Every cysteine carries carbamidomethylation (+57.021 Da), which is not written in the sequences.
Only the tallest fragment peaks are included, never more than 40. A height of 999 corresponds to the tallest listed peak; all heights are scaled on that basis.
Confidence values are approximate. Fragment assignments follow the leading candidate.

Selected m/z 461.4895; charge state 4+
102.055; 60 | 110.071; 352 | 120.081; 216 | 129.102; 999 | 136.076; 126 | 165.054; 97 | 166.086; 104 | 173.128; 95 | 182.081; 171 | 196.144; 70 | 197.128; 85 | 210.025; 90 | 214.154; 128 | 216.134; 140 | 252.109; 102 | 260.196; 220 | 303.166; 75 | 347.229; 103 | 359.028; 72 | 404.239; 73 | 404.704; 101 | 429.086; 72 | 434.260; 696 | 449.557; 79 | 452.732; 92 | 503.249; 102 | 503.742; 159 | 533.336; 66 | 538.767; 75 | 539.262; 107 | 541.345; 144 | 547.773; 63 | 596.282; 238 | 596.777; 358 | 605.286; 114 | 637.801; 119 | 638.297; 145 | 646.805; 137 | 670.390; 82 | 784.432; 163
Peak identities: y2 +KL = 260.196, y3 +S = 347.229, y4 +S = 434.260, b9++ = 547.773, b10++ +D = 605.286, b8-H2O++ = 503.249, b8-NH3++ = 503.742, b9-H2O++ = 538.767, b9-NH3++ = 539.262, b10-H2O++ = 596.282, b10-NH3++ = 596.777, b11-H2O++ = 646.805, a2 = 214.154, internal SK = 216.134, internal SSK = 303.166, imm E = 102.055, imm H = 110.071
Peptide: QIKECHLNADTVSSKL
ID confidence: 0.90
Close rivals: none
Mods: only the fixed ones | Calculated mass: 1841.9305 Da | Error: -0.9 ppm | Explained intensity: 48% | Protein's organism: Homo sapiens | Neutral mass: 1841.929 Da | Stretches of unproven order: Q1-A9, T11-V12, K15-L16

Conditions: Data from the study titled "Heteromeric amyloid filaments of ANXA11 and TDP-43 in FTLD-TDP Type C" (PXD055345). Taxonomy: Homo sapiens. Experimental condition: material: prefrontal cortex, sarkosyl-insoluble filament extract; clinical group: FTLD-TDP type C; extract: sarkosyl-insoluble, chymotrypsin digest; fraction: 2. The digestion used chymotrypsin. Fragmentation was carried out by HCD, with Q Exactive Plus as the instrument.